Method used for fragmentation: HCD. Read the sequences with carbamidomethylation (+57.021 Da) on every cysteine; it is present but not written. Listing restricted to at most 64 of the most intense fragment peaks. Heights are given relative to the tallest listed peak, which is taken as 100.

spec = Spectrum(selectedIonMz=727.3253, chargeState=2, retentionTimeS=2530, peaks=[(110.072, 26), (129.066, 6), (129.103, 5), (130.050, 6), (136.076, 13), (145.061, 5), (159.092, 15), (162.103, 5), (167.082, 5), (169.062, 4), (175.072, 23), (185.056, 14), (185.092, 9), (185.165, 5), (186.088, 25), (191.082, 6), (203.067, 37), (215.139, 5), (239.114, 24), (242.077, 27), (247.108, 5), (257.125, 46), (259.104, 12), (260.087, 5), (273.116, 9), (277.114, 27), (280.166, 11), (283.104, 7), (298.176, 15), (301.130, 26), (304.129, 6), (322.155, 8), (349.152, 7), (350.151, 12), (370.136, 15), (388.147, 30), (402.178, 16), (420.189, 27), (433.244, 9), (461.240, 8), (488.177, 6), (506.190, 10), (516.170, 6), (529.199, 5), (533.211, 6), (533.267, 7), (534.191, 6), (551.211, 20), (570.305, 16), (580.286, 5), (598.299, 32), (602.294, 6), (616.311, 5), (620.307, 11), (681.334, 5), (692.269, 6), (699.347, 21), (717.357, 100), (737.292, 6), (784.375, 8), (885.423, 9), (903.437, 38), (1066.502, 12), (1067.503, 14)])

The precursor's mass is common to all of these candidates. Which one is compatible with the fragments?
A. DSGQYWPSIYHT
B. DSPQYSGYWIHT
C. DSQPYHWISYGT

Option A: DSGQYWPSIYHT. The counts of b and y ions that match are 12 for A, 2 for B and 1 for C.

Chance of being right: 0.99
Peak identities: 110.07 = immonium H | 136.08 = immonium Y | 145.06 = internal-SG | 159.09 = immonium W | 167.08 = internal-PS-H2O | 175.07 = a2 | 185.06 = b2-H2O | 185.09 = internal-PS | 186.09 = internal-GQ | 203.07 = b2 | 239.11 = y2-H2O | 242.08 = b3-H2O | 257.13 = y2 | 260.09 = b3 | 280.17 = internal-PSI-H2O | 298.18 = internal-PSI | 301.13 = internal-YH | 322.16 = internal-YW-CO | 349.15 = internal-GQY | 350.15 = internal-YW | 370.14 = b4-H2O | 388.15 = b4 | 402.18 = y3-H2O | 420.19 = y3 | 461.24 = internal-PSIY | 533.27 = y4 | 551.21 = b5 | 598.30 = internal-PSIYH | 602.29 = y5-H2O | 620.31 = y5 | 699.35 = y6-H2O | 717.36 = y6 | 737.29 = b6 | 885.42 = y7-H2O | 903.44 = y7 | 1066.50 = y8 | 1067.50 = y8+i